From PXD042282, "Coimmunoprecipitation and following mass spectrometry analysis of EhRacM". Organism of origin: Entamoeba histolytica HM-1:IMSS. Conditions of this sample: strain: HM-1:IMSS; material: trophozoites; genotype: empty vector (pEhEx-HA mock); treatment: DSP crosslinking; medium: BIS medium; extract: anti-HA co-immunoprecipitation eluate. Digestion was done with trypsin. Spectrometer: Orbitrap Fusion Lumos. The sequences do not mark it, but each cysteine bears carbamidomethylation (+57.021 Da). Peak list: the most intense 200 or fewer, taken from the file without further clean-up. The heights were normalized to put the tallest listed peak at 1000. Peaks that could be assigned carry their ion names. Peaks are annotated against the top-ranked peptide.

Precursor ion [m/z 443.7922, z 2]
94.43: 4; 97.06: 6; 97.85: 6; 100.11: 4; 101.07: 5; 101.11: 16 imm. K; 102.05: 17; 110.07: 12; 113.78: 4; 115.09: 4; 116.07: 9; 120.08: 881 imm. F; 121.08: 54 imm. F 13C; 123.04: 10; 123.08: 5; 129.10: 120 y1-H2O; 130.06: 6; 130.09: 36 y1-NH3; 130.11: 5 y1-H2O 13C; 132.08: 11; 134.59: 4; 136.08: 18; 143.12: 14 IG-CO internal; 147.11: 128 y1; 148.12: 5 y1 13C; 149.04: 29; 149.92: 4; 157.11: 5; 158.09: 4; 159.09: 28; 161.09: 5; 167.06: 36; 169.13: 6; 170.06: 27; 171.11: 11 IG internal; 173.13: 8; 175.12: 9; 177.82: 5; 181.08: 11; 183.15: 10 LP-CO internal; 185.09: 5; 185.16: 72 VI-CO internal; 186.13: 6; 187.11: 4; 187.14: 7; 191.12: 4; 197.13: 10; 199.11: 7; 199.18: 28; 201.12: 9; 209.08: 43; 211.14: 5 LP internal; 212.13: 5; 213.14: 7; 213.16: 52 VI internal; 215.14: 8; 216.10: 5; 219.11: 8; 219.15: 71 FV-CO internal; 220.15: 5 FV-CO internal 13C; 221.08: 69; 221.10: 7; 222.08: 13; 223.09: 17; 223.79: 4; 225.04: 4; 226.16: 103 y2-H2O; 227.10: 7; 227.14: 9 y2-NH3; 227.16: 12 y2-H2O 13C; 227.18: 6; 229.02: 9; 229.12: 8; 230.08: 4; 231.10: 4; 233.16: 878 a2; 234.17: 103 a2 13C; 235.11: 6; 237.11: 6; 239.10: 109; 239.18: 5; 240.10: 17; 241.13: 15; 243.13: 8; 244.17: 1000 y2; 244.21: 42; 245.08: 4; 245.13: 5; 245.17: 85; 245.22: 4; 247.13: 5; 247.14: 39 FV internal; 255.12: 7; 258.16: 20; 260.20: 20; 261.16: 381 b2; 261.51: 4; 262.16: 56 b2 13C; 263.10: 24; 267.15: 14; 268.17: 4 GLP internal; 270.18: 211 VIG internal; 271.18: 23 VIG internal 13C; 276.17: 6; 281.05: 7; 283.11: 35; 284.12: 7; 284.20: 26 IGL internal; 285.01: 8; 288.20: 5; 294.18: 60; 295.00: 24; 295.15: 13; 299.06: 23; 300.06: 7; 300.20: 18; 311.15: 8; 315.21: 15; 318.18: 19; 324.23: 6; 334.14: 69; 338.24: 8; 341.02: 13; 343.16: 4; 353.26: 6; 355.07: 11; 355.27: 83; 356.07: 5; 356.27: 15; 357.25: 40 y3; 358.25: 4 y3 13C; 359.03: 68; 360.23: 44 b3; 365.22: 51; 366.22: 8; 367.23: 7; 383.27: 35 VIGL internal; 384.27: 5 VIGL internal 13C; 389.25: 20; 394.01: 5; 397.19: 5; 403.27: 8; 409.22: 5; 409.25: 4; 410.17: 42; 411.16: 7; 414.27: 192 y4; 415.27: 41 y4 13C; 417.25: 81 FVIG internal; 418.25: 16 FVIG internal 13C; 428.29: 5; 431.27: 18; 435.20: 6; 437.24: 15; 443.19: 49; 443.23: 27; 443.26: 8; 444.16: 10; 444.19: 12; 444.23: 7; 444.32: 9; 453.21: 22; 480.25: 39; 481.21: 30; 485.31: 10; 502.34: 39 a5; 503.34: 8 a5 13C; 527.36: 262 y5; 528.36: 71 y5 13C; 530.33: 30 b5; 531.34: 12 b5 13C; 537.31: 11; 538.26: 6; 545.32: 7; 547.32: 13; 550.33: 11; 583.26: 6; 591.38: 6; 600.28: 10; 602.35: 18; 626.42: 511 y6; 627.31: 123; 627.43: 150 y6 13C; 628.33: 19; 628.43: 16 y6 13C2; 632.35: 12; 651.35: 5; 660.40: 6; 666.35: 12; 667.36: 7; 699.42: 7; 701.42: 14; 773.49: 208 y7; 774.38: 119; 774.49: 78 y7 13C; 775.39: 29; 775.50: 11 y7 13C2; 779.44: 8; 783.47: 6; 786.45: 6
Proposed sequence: LFVIGLPK
Estimated confidence: almost certain
Modified residues: none
Calculated monoisotopic mass: 885.5688 Da
Error: +1.2 ppm
Observed mass: 885.570 Da
Order not fixed by the main ion series: none